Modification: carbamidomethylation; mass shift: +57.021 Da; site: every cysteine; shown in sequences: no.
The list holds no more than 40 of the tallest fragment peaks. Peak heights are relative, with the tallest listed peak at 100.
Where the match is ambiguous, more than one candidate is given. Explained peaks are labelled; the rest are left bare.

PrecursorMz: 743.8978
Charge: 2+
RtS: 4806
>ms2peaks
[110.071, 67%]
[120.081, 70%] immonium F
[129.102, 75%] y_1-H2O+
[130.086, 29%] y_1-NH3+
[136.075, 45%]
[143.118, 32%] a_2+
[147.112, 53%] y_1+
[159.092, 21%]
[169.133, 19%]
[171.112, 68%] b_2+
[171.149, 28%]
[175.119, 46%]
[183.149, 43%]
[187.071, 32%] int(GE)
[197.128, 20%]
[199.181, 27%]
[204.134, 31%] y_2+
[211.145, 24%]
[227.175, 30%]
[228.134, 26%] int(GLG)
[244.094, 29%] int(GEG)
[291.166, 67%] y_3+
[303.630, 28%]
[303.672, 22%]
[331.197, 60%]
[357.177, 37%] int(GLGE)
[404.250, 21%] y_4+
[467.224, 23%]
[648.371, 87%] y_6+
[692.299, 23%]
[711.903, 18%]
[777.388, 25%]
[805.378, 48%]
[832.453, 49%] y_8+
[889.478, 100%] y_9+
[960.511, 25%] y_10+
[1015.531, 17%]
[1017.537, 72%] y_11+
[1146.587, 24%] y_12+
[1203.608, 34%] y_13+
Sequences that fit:
- IGLGEGAGPSPFLSGK: confident
PTMs: none | Explained intensity: 60% | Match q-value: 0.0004 | Protein match: Zinc finger protein 629 (ZNF629, Q9UEG4) | Location: 697-712 | Species: Homo sapiens | Stretches of unproven order: I1-G2, P9-S10, P11-F12

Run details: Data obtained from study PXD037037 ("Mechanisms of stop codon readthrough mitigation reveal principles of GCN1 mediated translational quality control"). The study covers Caenorhabditis elegans and Homo sapiens. Proteins were digested with trypsin. The instrument was Q Exactive HF, and the fragmentation method was HCD.